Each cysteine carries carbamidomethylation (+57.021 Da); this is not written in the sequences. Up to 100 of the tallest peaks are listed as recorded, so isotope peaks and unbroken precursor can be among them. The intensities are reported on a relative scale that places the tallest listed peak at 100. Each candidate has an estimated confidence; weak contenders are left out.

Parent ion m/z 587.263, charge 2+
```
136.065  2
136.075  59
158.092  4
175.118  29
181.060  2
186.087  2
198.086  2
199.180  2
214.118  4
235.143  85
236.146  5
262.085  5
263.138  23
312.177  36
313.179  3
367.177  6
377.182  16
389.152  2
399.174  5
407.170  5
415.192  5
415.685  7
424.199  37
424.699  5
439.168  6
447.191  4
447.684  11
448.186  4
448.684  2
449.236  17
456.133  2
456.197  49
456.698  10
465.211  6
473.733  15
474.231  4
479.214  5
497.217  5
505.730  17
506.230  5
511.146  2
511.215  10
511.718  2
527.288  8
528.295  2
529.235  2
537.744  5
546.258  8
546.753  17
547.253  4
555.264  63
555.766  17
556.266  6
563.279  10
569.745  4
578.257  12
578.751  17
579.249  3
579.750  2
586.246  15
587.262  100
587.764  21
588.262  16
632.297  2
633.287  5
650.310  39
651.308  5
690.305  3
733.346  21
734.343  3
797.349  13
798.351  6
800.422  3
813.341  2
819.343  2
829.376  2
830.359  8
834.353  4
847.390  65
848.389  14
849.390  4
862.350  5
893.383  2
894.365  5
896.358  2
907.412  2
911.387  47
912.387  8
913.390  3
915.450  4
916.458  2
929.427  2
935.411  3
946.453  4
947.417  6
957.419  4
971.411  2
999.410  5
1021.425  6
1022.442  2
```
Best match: YVNM(+15.99)SNHHR
Posterior probability: 0.99
Explained intensity: 85% | Bonds covered: 8 of 8 | Measured neutral mass: 1172.511 Da | Stretches of unproven order: none
Identified fragments: 136.075 is immonium Y; 158.092 is y1-NH3; 175.118 is y1; 214.118 is int(VN); 235.143 is a2; 236.146 is a2 iso1; 262.085 is int(NM(+15.99)); 263.138 is b2; 312.177 is y2; 313.179 is y2 iso1; 367.177 is y6-CH4SO^2+; 377.182 is b3; 399.174 is y6^2+; 424.199 is y7-CH4SO^2+; 424.699 is y7-CH4SO^2+ iso1; 447.191 is y7-H2O^2+; 447.684 is y7-NH3^2+; 448.186 is int(VNM(+15.99)S); 449.236 is y3; 456.197 is y7^2+; 456.698 is y7^2+ iso1; 473.733 is y8-CH4SO^2+; 474.231 is y8-CH4SO^2+ iso1; 497.217 is y8-NH3^2+; 505.730 is y8^2+; 506.230 is y8^2+ iso1; 547.253 is b5-CH4SO; 555.264 is prec-CH4SO^2+; 555.766 is prec-CH4SO^2+ iso1; 556.266 is prec-CH4SO^2+ iso2; 563.279 is y4; 578.257 is prec-H2O^2+; 578.751 is prec-NH3^2+; 579.249 is prec-NH3^2+ iso1; 579.750 is prec-NH3^2+ iso2; 587.262 is prec^2+; 587.764 is prec^2+ iso1; 588.262 is prec^2+ iso2; 632.297 is y5-H2O; 633.287 is y5-NH3; 650.310 is y5; 651.308 is y5 iso1; 733.346 is y6-CH4SO; 734.343 is y6-CH4SO iso1; 797.349 is y6; 798.351 is b7-CH4SO; 834.353 is a7; 847.390 is y7-CH4SO; 848.389 is y7-CH4SO iso1; 849.390 is y7-CH4SO iso2; 862.350 is b7; 893.383 is y7-H2O; 894.365 is y7-NH3; 911.387 is y7; 912.387 is y7 iso1; 913.390 is y7 iso2; 935.411 is b8-CH4SO; 946.453 is y8-CH4SO; 971.411 is a8; 999.410 is b8

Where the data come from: Material from Homo sapiens was analysed. The fragments were produced by HCD.